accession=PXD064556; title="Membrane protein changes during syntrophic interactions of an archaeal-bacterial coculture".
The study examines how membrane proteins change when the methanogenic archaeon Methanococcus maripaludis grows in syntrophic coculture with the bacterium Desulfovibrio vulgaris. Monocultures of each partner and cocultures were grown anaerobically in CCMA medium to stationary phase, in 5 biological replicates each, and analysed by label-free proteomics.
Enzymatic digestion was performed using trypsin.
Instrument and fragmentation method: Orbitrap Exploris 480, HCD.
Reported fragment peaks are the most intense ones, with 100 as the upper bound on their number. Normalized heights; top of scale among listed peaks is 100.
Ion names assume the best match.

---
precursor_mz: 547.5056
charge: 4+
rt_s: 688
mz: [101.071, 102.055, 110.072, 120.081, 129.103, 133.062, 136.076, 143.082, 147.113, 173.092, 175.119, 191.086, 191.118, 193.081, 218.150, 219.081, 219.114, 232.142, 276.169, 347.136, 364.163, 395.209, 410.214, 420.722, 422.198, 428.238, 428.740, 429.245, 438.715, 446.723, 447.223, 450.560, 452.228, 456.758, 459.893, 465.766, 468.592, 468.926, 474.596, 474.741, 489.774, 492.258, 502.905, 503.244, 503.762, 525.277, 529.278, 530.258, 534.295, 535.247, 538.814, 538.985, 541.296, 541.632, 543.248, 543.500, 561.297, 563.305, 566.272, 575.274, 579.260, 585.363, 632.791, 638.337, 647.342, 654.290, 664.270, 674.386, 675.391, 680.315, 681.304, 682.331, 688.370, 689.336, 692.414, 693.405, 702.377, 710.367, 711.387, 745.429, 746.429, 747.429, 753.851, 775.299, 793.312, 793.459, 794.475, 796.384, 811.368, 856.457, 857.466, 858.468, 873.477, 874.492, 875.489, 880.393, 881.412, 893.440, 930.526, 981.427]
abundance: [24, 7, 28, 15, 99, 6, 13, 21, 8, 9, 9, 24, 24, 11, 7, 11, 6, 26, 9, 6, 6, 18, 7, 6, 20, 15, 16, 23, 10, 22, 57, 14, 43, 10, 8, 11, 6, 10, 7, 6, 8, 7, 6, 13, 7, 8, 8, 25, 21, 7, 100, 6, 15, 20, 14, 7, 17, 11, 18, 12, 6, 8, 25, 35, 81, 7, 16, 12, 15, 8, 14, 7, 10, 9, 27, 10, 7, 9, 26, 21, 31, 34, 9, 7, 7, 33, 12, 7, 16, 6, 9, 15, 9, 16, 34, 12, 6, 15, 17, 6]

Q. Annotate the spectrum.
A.
175.119: y1 +R
232.142: y2 +G
395.209: y3 +Y
452.228: y4 +G
566.272: y5 +N
681.304: y6 +D
654.290: b6
575.274: b10++
632.791: b11++ +D
422.198: b11+++
689.336: b12++ +L
459.893: b12+++
753.851: b13++ +E
502.905: b13+++
811.368: b14++ +D
579.260: b15+++ +N
664.270: y6-NH3
793.312: y7-NH3
680.315: b12-H2O++
543.248: parent-NH3++++
102.055: imm E
110.072: imm H
136.076: imm Y
543.500: parent-NH3++++ M+1

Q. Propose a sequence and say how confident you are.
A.
#1 DGSHKEVKMHDLEDNGYGR: very high